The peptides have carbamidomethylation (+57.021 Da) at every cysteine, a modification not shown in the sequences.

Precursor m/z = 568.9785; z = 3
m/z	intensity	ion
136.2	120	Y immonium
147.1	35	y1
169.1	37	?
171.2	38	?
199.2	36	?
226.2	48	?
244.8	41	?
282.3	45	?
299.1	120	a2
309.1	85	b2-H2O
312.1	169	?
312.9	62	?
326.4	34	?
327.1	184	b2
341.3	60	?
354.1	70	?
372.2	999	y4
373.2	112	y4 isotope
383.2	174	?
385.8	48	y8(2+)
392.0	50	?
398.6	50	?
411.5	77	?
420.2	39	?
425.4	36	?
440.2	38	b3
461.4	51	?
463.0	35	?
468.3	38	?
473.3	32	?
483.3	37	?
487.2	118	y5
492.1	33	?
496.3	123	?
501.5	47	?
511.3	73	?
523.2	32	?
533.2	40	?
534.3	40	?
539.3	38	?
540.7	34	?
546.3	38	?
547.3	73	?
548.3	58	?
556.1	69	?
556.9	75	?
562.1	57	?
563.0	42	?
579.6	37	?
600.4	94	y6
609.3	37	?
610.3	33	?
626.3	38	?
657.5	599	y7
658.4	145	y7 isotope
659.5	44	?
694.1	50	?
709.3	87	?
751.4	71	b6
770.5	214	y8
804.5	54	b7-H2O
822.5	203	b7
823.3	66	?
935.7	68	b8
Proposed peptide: YYLPVDAIIGLDPGAK
Chance of being right: 0.99
Chemical formula: C81H125N17O23
Precursor mass error: +0.1 ppm
Backbone bonds with an ion: 10 of 15
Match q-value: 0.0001
Protein's organism: Methylorubrum extorquens
Order not shown by the fragments: P4-D6, P13-A15

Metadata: Biological source: Methylorubrum extorquens PA1. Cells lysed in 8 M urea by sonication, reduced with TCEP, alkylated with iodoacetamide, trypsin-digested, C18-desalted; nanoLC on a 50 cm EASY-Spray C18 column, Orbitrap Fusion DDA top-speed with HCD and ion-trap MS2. The sample: strain: PA1; material: bacterial cells; setting: in planta (Arabidopsis thaliana phyllosphere). For digestion, trypsin was used. Tandem mass spectra were obtained on Orbitrap Fusion by means of HCD fragmentation. Expect fragment mass errors of up to 0.5 m/z.